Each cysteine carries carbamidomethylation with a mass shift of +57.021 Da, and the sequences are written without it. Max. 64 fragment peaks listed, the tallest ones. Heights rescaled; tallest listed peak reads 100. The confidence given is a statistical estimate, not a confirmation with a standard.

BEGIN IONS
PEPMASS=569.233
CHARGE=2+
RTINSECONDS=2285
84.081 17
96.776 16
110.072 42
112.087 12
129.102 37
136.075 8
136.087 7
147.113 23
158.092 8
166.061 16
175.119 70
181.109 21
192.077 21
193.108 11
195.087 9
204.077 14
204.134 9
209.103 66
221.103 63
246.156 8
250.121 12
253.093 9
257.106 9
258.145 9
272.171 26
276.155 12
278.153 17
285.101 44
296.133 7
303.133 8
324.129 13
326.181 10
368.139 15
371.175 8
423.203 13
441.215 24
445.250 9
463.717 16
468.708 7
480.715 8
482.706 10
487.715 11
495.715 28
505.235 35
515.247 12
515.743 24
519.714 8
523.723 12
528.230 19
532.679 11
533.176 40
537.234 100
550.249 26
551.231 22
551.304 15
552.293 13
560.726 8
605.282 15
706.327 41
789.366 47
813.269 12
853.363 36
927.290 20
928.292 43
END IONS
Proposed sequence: M(+15.99)HM(+15.99)TCAQAR
Confidence: 99%
Modifications: oxidation on M1 and oxidation on M3
Monoisotopic mass: 1136.4525 Da
Bonds covered: 7 of 8
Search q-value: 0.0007
Observed mass: 1136.451 Da
Order not fixed by the main ion series: A6-Q7
Peak identities:
110.07 → H immonium
112.09 → R-NH3 immonium
158.09 → y1-NH3
175.12 → y1
221.10 → b2-CH4SO
246.16 → y2
257.11 → a2
285.10 → b2
368.14 → b3-CH4SO
445.25 → y4
463.72 → y8-CH4SO++
495.72 → y8++
537.23 → precursor-CH4SO++
605.28 → y5
706.33 → y6
789.37 → y7-CH4SO
853.36 → y7

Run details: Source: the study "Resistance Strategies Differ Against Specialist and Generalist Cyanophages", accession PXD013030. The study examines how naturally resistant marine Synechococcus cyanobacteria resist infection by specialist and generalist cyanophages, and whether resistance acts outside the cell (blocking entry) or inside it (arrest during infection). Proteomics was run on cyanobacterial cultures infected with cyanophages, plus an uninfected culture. Conditions of this sample: organism: Synechococcus; treatment: cyanophage infection. Protease: trypsin. Measured on Q Exactive (HCD).